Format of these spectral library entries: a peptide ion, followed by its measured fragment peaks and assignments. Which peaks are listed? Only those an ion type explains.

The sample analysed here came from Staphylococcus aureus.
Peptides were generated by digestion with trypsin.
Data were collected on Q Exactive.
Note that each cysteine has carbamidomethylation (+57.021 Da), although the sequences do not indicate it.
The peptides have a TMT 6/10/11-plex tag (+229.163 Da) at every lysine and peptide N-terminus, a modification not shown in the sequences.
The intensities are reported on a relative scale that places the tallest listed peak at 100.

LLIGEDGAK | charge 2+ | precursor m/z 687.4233
102.0553 8 immonium E
230.1701 100 tag ion
315.2592 27 a1
343.2541 67 b1
376.2755 25 y1
428.3433 10 a2
430.2858 2 y2-17
447.3127 6 y2
456.3381 67 b2
504.3342 69 y3
541.4277 6 a3
569.4222 30 b3
619.3610 17 y4
626.4431 9 b4
678.4175 5 precursor-18(2+)
727.4913 4 a5
755.4860 10 b5
787.4142 3 y6-18
805.4247 53 y6
870.5129 31 b6
918.5094 34 y7
927.5364 6 b7
970.5786 3 a8
998.5719 7 b8
1031.5934 29 y8
Confidence: 0.99

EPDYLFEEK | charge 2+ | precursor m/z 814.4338
120.0809 3 immonium F
136.0755 3 immonium Y
213.0867 11 int(PD)
230.1699 100 tag ion
331.2173 52 a1
359.2123 81 b1
376.1498 15 int(PDY)
376.2752 37 y1
456.2659 3 b2
489.2339 5 int(PDYL)
505.3177 25 y2
571.2919 56 b3
634.3612 20 y3
706.3603 4 a4
734.3543 20 b4
765.3450 3 int(PDYLFE)
781.4286 31 y4
894.5122 14 y5
966.5115 4 a6
994.5074 10 b6
1057.5757 30 y6
1123.5500 10 b7
1172.6041 5 y7
1251.6449 3 y8-18
1252.5902 8 b8
1269.6522 57 y8
Confidence: 0.99

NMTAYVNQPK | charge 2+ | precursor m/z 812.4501
136.0757 4 immonium Y
230.1701 49 tag ion
243.1086 2 int(NQ)
316.2181 6 a1
344.2128 31 b1
376.2755 11 y1
447.2586 11 a2
473.3282 100 y2
475.2532 20 b2
548.3063 5 a3
558.2915 3 b3-18
576.3013 27 b3
583.3764 5 y3-18
601.3869 8 y3
619.3430 6 a4
629.3278 5 b4-18
647.3377 40 b4
698.4031 5 y4-17
715.4296 23 y4
797.4713 2 y5-17
803.4453 5 precursor-18(2+)
810.4012 44 b5
814.4977 13 y5
881.4747 4 a6
909.4692 28 b6
960.5358 2 y6-17
977.5618 11 y6
995.5203 3 a7
1006.4866 1 b7-17
1023.5122 21 b7
1031.5709 2 y7-17
1048.5988 8 y7
1123.5751 6 a8
1132.6213 1 y8-17
1134.5452 3 b8-17
1149.6461 8 y8
1151.5708 21 b8
1280.6864 4 y9
Confidence: 0.99

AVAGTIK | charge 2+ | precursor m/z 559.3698
230.1701 100 tag ion
273.2123 32 a1
301.2071 85 b1
329.1815 1 int(VAGT)
372.2806 23 a2
376.2756 60 y1
400.2757 58 b2
443.3177 5 a3
471.3130 36 b3
489.3599 25 y2
528.3342 19 b4
550.3661 9 precursor-18(2+)
572.3958 1 y3-18
590.4072 15 y3
601.3871 11 a5
611.3716 6 b5-18
629.3809 43 b5
647.4290 50 y4
700.4551 4 y5-18
714.4711 6 a6
718.4655 74 y5
724.4557 8 b6-18
742.4660 22 b6
799.5242 3 y6-18
817.5337 48 y6
Confidence: 0.99

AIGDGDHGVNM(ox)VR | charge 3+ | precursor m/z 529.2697
110.0714 100 immonium H
112.0871 2 immonium R-17
158.0923 4 y1-17
173.0556 2 int(GD)
175.1188 16 y1
195.0875 5 int(HG)
225.0979 2 int(DH-28)
230.1699 15 tag ion
253.0929 2 int(DH)
257.1604 3 y2-17
271.1396 2 int(GVN)
273.2120 5 a1
274.1871 4 y2
301.2068 17 b1
310.1141 3 int(GDH)
357.2239 3 y3-64
386.2960 4 a2
414.2910 11 b2
471.2671 15 y4-64
471.3120 6 b3
535.2652 4 y4
570.3352 15 y5-64
586.3393 32 b4
627.3566 68 y6-64
634.3340 3 y5
643.3602 8 b5
691.3550 14 y6
740.3783 2 b6-18
758.3868 64 b6
764.4152 18 y7-64
828.4137 6 y7
867.4513 11 a7
877.4356 6 b7-18
895.4460 15 b7
924.4725 3 a8
934.4568 5 b8-18
952.4678 19 b8
1023.5417 6 a9
1051.5404 5 b9
1108.5117 5 y11-64
1137.5842 2 a10
1165.5795 8 b10
1221.5887 2 y12-64
1248.6154 3 b11-64
Confidence: 0.99